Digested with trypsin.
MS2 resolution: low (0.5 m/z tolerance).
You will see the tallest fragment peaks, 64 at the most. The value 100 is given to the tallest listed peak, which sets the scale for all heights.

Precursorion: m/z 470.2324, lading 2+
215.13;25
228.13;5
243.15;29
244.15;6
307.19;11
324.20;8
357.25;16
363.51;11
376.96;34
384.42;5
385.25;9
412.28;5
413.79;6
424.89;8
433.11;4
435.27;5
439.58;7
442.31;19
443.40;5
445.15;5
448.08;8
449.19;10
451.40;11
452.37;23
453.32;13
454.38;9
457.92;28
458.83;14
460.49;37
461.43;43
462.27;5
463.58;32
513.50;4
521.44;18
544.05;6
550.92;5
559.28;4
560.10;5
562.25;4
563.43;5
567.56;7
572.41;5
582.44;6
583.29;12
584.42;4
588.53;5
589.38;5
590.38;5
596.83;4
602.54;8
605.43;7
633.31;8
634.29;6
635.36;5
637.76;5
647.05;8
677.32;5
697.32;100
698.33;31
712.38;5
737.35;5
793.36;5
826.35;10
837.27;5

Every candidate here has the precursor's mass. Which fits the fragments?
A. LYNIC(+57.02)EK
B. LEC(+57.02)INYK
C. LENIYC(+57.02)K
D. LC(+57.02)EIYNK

Best fit: C

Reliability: highly likely, 95%
Matched peaks:
307.19  y2 +C(+57.02)K
583.29  y4 +IY
697.32  y5 +N
826.35  y6 +E
243.15  b2 +LE
357.25  b3 +N
633.31  b5 +IY
793.36  b6 +C(+57.02)
215.13  a2
442.31  a4
461.43  parent-H2O²⁺
584.42  y4+i
698.33  y5+i